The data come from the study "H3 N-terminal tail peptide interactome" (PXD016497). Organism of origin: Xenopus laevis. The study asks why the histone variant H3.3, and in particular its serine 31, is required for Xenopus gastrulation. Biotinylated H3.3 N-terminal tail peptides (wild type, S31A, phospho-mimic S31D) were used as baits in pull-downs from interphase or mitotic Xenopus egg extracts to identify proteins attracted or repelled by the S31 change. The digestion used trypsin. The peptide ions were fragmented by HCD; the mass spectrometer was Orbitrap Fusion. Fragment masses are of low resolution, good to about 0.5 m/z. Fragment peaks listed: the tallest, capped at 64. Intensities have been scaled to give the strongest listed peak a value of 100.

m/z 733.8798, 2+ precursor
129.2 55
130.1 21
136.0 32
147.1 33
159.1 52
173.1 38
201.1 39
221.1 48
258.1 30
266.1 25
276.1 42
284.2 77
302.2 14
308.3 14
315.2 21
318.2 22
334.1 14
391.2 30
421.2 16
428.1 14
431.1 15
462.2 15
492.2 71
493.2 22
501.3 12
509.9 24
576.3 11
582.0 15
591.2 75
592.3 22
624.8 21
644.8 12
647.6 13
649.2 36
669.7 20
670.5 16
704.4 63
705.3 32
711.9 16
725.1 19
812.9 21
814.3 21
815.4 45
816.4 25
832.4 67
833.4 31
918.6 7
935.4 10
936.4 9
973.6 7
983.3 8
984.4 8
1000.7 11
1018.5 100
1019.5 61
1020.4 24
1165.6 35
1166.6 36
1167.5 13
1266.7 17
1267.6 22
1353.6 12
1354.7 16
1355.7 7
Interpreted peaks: y1 147.1, y2 276.1, y3 391.2, y4 492.2, y5 591.2, y6 704.4, y7 832.4, y8 1018.5, y8++ 509.9, y9 1165.6, y10 1266.7, y11 1353.6, b2 201.1, b3 302.2, y1-H2O 129.2, y2-H2O 258.1, y7-H2O 814.3, y7-NH3 815.4, y10-H2O++ 624.8, b3-H2O 284.2, b4-H2O 431.1, a2 173.1, a4 421.2, precursor-H2O++ 725.1, imm(W) 159.1, y4 M+1 493.2, y5 M+1 592.3, y6 M+1 705.3, y7-NH3 M+1 816.4, y7 M+1 833.4, y8 M+1 1019.5
ID: LSTFWQLVTDEK (prob. 0.99)
Modifications: none
Formula: C68H103N15O21
Matched intensity: 68%
Cleavages seen: 11 of 11
Order not shown by the fragments: none